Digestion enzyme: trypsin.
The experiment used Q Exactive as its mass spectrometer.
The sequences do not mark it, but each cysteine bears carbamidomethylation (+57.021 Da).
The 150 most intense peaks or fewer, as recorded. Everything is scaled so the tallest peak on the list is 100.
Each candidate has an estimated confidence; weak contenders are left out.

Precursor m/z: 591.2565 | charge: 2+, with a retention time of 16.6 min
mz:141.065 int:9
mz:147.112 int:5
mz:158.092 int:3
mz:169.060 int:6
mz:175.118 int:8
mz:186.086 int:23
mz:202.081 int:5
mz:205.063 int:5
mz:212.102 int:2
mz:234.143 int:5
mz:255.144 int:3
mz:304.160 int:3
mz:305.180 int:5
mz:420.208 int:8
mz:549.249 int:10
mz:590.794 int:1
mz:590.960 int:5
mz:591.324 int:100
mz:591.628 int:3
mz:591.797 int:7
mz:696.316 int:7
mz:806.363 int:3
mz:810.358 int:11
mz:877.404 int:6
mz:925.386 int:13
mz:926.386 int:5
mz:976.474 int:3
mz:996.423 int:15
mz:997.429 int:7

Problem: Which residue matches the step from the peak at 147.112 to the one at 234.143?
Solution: The separation is 87.031, consistent with serine (S) at residue mass 87.032.

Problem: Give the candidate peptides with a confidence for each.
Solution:
- ANADNFEDASK | 0.99

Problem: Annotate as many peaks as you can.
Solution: y1 (147.112), a2 (158.092), b2-17 (169.060), b2 (186.086), y2 (234.143), y3 (305.180), y4 (420.208), y5 (549.249), y6 (696.316), y7 (810.358), y8 (925.386), y8 iso1 (926.386), y9 (996.423), y9 iso1 (997.429)

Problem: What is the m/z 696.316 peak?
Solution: The peak at m/z 696.316 is assigned to y6, which represents the last 6 residues (FEDASK), charge 1+.